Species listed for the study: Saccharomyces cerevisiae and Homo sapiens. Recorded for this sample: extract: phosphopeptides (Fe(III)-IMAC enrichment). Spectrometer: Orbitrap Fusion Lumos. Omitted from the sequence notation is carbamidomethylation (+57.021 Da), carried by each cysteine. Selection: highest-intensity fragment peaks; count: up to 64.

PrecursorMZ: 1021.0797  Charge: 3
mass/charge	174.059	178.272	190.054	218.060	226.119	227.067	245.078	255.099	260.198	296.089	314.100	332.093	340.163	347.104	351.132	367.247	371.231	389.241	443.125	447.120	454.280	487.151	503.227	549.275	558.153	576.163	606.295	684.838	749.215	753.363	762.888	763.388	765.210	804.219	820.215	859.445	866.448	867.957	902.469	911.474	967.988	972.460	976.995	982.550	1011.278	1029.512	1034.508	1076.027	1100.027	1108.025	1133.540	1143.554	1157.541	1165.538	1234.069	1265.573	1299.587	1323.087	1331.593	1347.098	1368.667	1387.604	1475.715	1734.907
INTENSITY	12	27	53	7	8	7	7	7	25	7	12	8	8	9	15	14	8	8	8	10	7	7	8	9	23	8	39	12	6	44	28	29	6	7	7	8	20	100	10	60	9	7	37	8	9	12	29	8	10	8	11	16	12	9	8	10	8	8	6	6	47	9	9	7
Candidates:
1. [+42.0106]-M[+15.9949]EDS[+79.9663]M[+15.9949]DMDMSPLRPQNYLFGCELK: 75%
2. [+42.0106]-M[+15.9949]EDS[+79.9663]MDM[+15.9949]DMSPLRPQNYLFGCELK: 20%
Same sequence; the site is what is uncertain.
Precursor neutral mass: 3060.217 Da
Fragment ions (top candidate): {"190.05": "b(1)", "218.06": "internal-GC", "226.12": "internal-PQ", "227.07": "internal-ED-H2O", "245.08": "internal-ED", "255.10": "b(2)-CH4SO", "260.20": "y(2)", "340.16": "internal-PQN", "347.10": "internal-GCE", "367.25": "internal-PLR", "371.23": "y(3)-H2O", "389.24": "y(3)", "454.28": "internal-SPLR", "503.23": "internal-PQNY", "549.28": "y(4)", "606.30": "y(5)", "684.84": "y(11)++", "753.36": "y(6)", "762.89": "y(12)++", "763.39": "internal-PQNYLF", "765.21": "b(6)-H3PO4", "859.45": "y(14)-NH3++", "866.45": "y(7)", "867.96": "y(14)++", "902.47": "y(15)-H2O++", "911.47": "y(15)++", "967.99": "y(16)-H2O++", "977.00": "y(16)++", "1011.28": "b(8)-H3PO4", "1029.51": "y(8)", "1034.51": "y(17)++", "1100.03": "y(18)++", "1143.55": "y(9)", "1157.54": "y(19)++", "1265.57": "y(21)-H3PO4++", "1323.09": "y(22)-H3PO4++", "1368.67": "y(11)", "1387.60": "y(23)-H3PO4++", "1734.91": "y(14)"}